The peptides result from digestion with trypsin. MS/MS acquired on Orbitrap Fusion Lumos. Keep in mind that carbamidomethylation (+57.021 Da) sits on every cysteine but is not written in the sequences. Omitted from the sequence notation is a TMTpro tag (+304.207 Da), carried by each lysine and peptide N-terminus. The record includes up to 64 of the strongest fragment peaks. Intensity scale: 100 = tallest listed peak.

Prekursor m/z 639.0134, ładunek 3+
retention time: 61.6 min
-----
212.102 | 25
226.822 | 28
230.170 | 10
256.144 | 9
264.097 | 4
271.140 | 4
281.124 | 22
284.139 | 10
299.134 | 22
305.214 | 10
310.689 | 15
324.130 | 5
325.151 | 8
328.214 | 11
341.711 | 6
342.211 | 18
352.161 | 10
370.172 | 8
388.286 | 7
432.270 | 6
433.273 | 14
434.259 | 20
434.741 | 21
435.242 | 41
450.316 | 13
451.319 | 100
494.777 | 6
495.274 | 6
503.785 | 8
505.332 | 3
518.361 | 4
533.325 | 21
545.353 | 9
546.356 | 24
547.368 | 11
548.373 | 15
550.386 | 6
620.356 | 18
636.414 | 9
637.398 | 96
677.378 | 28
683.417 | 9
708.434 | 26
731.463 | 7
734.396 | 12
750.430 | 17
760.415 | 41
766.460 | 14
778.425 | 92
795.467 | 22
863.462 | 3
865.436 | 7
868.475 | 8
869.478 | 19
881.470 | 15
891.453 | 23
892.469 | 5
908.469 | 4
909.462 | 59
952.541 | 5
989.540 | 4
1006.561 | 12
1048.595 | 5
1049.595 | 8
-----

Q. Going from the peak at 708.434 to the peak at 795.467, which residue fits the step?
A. Gap of 87.033 observed, consistent with residue mass 87.032 for serine (S).

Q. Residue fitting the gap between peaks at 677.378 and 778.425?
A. A difference of 101.047 is observed; it matches threonine (T), residue mass 101.048.

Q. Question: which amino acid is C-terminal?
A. K = lysine.

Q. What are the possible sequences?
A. {"EVSGTMPNSAWK": "near certain"}

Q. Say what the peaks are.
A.
int(PN)	212.102
int(PNS-H2O)	281.124
int(PNS)	299.134
tag ion	305.214
y2-NH3^2+	310.689
int(PNSA)	370.172
b1	434.259
y1	451.319
y6-H2O^2+	494.777
y6-NH3^2+	495.274
y6^2+	503.785
a2	505.332
b2	533.325
b3	620.356
y2	637.398
b4	677.378
y3	708.434
a5	750.430
b5-H2O	760.415
b5	778.425
y4	795.467
a6	881.470
b6-H2O	891.453
b6	909.462
y6-NH3	989.540
y6	1006.561

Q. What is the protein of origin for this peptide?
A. Penicillin-binding protein (Bd2460, Q6MKD9), residues 431 to 442.